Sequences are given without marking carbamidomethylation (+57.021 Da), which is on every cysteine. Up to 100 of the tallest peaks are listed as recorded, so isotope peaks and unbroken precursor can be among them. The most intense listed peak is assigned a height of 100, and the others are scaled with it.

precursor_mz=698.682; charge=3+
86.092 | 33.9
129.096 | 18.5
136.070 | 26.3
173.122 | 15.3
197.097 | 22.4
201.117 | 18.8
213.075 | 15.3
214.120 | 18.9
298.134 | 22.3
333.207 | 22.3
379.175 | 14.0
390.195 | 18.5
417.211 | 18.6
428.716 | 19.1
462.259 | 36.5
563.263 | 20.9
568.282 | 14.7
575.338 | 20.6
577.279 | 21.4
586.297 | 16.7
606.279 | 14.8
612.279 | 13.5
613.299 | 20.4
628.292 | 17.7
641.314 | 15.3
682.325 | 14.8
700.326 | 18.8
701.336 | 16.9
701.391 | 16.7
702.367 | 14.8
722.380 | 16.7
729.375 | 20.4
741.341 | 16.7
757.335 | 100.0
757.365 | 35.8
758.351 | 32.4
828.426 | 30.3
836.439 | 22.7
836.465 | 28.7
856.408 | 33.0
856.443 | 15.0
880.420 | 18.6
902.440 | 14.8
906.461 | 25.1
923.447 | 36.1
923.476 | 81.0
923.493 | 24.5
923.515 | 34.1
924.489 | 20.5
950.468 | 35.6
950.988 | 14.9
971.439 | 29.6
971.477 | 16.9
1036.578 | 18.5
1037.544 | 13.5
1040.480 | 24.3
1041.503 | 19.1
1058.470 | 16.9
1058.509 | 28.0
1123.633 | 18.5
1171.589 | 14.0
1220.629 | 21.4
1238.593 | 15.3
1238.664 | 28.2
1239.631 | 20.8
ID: GRPGSGTSGVDSLSNFIESVK 99%
Modifications: none
Elemental formula: C88H144N26O33
Share of listed intensity explained: 35%
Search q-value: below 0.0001
Precursor neutral mass: 2093.024 Da
Order not shown by the fragments: G1-T7, N15-F16, S19-K21
Annotation:
923.48  y8
462.26  y4
757.37  b9
828.43  a10
971.44  b11
906.46  y8-17
1040.48  b12-18
836.44  y7
333.21  y3
577.28  b13-18^2
1220.63  y11-18
575.34  y5
613.30  b7
428.72  b10^2
700.33  b8
1036.58  y9
1058.47  b12
586.30  b13^2
856.44  b10
682.33  b8-18
1171.59  b13
379.18  b9^2

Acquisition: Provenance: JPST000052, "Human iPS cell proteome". The sample analysed here came from Homo sapiens. The protein sample was treated with trypsin for digestion. The measurements were made on TripleTOF 5600.